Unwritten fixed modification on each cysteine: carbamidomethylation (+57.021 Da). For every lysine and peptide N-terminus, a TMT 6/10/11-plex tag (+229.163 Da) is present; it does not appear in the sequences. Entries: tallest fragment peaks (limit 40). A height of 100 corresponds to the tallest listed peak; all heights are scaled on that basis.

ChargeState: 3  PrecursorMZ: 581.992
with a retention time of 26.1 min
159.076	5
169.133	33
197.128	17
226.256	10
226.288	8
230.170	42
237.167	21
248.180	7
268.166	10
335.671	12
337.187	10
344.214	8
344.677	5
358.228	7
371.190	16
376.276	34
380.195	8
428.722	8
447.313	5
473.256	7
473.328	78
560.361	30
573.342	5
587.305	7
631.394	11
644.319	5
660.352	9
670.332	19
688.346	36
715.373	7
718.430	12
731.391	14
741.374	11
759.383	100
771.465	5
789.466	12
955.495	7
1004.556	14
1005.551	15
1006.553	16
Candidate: QDGGTAPVASASPK
Probability correct: 0.99
PTMs: only the fixed ones | Monoisotopic mass: 1742.9569 Da | Bonds covered: 10 of 13 | Organism: Homo sapiens | Observed mass: 1742.954 Da | Residues the ladder does not order: G3-T5, P7-V8
Assignments: int. GT at 159.076, int. PV-CO at 169.133, int. PV at 197.128, intact tag at 230.170, y2²⁺ at 237.167, int. APV at 268.166, b1 at 358.228, y1 at 376.276, b2 at 473.256, y2 at 473.328, y3 at 560.361, y4 at 631.394, a5 at 660.352, b5-H2O at 670.332, b5 at 688.346, y5 at 718.430, a6 at 731.391, b6-H2O at 741.374, b6 at 759.383, y6 at 789.466, b8 at 955.495

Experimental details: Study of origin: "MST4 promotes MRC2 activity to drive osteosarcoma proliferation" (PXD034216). Taxonomy: Homo sapiens. Conditions of this sample: strain: SaOS-2; material: osteosarcoma cells; tmt mix: MST4 overexpression and empty vector control, three replicates each. Digested with trypsin. Recorded with HCD fragmentation (instrument: Orbitrap Fusion).